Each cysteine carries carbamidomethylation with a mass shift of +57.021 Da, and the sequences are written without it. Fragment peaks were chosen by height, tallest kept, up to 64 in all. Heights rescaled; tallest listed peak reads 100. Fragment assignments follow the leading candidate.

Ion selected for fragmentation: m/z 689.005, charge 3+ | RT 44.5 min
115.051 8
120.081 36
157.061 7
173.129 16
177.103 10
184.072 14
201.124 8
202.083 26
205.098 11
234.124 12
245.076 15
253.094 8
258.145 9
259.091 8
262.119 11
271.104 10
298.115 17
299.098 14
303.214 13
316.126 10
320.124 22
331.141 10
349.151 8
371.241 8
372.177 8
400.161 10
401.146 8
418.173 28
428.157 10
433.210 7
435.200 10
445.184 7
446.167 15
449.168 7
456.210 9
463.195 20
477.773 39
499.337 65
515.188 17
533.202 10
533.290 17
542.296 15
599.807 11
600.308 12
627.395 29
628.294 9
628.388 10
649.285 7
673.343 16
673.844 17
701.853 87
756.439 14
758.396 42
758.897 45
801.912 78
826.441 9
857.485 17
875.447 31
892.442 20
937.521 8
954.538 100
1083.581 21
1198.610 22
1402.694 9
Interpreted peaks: 115.05 -> b2 | 120.08 -> imm F | 173.13 -> SL-CO internal | 177.10 -> GF-CO internal | 184.07 -> b3-H2O | 201.12 -> SL internal | 202.08 -> b3 | 205.10 -> GF internal | 234.12 -> NF-CO internal | 245.08 -> DE internal | 258.15 -> SLG internal | 262.12 -> NF internal | 298.12 -> b4-H2O | 299.10 -> b4-NH3 | 303.21 -> y2 | 316.13 -> b4 | 320.12 -> GFD internal | 331.14 -> SNF-H2O internal | 349.15 -> SNF internal | 433.21 -> LGFD internal | 435.20 -> a5 | 445.18 -> b5-H2O | 446.17 -> b5-NH3 | 449.17 -> GFDE internal | 456.21 -> PTEQ internal | 463.20 -> b5 | 477.77 -> y8++ | 499.34 -> y4 | 533.20 -> b6-NH3 | 533.29 -> y9-H2O++ | 542.30 -> y9++ | 599.81 -> y10++ | 600.31 -> y10++ isotope | 627.40 -> y5 | 673.34 -> y11++ | 673.84 -> y11++ isotope | 701.85 -> y12++ | 756.44 -> y6 | 758.40 -> y13++ | 758.90 -> y13++ isotope | 801.91 -> y14++ | 857.49 -> y7 | 875.45 -> y15++ | 937.52 -> y8-NH3 | 954.54 -> y8 | 1083.58 -> y9 | 1198.61 -> y10 | 1402.69 -> y12
Top candidate: GGSNFSLGFDEPTEQPVRK [99%]
Formula: C90H137N25O31 | Intensity explained: 86% | Protein: Jupiter microtubule associated homolog 1 (JPT1, Q9UK76) | Precursor neutral mass: 2063.993 Da | Residues the ladder does not order: P16-V17, R18-K19

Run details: The sample analysed here came from Homo sapiens. Fragmentation = HCD.